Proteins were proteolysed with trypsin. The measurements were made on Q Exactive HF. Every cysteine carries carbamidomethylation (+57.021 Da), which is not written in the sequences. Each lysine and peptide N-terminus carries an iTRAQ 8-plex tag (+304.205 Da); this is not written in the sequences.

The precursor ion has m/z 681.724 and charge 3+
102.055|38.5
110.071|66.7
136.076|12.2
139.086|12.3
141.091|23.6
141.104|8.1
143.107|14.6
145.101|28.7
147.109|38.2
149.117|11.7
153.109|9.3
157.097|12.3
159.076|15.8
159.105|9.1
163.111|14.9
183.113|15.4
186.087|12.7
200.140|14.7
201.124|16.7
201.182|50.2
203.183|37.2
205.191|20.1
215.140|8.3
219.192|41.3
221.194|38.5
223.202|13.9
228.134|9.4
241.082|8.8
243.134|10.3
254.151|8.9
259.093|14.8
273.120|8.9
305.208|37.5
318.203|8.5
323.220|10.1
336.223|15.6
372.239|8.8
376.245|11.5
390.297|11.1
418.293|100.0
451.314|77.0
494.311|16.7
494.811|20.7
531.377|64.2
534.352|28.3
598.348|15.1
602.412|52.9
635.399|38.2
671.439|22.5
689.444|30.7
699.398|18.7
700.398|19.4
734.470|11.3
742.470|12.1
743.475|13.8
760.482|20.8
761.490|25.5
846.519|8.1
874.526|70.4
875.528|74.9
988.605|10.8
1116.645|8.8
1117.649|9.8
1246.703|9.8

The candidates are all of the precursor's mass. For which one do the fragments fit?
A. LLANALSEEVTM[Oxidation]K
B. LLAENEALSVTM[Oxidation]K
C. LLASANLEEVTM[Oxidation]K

C. Matched b and y ions per candidate: 7 for A, 6 for B and 10 for C.

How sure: almost certain, 99%
Identified fragments:
- 102.055: E immonium
- 305.208: intact tag
- 390.297: a1
- 418.293: b1
- 451.314: y1
- 531.377: b2
- 534.352: y2-64
- 598.348: y2
- 602.412: b3
- 635.399: y3-64
- 671.439: b4-18
- 689.444: b4
- 699.398: y3
- 734.470: y4-64
- 742.470: b5-18
- 760.482: b5
- 874.526: b6
- 875.528: b6 M+1
- 1116.645: b8
- 1117.649: b8 M+1